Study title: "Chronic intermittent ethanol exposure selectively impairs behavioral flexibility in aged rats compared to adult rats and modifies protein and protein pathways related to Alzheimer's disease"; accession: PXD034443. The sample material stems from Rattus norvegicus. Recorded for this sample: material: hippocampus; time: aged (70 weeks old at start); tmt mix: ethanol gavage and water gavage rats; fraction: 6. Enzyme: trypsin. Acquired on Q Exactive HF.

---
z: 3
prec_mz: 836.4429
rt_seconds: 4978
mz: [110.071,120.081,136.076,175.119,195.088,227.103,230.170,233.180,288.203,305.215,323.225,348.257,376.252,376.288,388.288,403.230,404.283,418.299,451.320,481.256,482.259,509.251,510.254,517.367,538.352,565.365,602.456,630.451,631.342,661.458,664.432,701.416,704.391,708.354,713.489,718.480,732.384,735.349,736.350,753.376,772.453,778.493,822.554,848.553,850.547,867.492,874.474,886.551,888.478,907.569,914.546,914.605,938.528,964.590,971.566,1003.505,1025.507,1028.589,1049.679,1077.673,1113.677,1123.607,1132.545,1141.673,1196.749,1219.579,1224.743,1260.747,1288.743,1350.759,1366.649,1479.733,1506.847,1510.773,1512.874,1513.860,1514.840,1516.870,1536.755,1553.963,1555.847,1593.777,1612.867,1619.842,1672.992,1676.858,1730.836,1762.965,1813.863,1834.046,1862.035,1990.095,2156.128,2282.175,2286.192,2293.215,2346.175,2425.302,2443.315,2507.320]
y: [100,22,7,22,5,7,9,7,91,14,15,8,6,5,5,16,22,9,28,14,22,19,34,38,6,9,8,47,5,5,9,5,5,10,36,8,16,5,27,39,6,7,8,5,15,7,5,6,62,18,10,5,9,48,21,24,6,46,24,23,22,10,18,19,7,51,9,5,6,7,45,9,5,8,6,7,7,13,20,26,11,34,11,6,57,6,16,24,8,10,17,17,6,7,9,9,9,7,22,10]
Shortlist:
- (+304.21)-VLIM(+15.99)HGGLFSEDGVTLDDIR (0.99)
Mods: a TMTpro tag on the N-terminus and oxidation on M4; Chemical formula: C104[13C]7H180N26[15N]2O35S; Monoisotopic mass: 2506.3062 Da; Bonds covered: 18 of 19; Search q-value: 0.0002; Measured neutral mass: 2506.307 Da; Order taken from the database: L16-D17
Peaks accounted for:
175.119  y1
288.203  y2
403.230  y3
631.342  y5
732.384  y6
888.478  y8
1003.505  y9
1132.545  y10
1219.579  y11
1366.649  y12
1479.733  y13
1536.755  y14
1593.777  y15
1730.836  y16
404.283  b1
517.367  b2
630.451  b3
914.546  b5
971.566  b6
1028.589  b7
1141.673  b8
1288.743  b9
1619.842  b12
1676.858  b13
1813.863  y17-CH4SO
713.489  b4-CH4SO
850.547  b5-CH4SO
907.569  b6-CH4SO
964.590  b7-CH4SO
1077.673  b8-CH4SO
1224.743  b9-CH4SO
1555.847  b12-CH4SO
1612.867  b13-CH4SO
2156.128  b18-CH4SO
376.288  a1
602.456  a3
886.551  a5
1113.677  a8
1260.747  a9
2507.320  prec
195.088  int. HG
110.071  immonium H
120.081  immonium F
305.215  whole tag